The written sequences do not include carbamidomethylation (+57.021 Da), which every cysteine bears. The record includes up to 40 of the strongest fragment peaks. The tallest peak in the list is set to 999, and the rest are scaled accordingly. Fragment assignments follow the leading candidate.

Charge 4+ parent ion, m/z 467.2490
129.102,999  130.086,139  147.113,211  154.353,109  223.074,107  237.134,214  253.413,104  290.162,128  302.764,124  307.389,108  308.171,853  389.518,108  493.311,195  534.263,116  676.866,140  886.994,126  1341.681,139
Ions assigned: y1 +K (147.113), b2 +HV (237.134), b3 +A (308.171), b5 +PE (534.263), y1-H2O (129.102), y1-NH3 (130.086), b3-H2O (290.162)
Putative IDs:
1) HVAPEEELEKMAQKVK, 90%
Elemental formula: C81H136N22O26S
Calculated mass: 1864.9717 Da
Backbone bonds with an ion: 4 of 15
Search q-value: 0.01
Protein: Putative histidine triad protein (NVIE_004710, A0A060HN65)
Location: 120-135
Species: Nitrososphaera viennensis
Order taken from the database: H1-V2, P4-E5, E6-V15

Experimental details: organism=Nitrososphaera viennensis EN76. Experimental condition: strain: EN76; material: cells; treatment: copper limitation (TETA chelator); time: 13 days; extract: TRIzol protein extract. Enzyme: trypsin. These spectra were measured on Q Exactive Plus. The software merged each recognised isotope cluster into one peak at charge 1.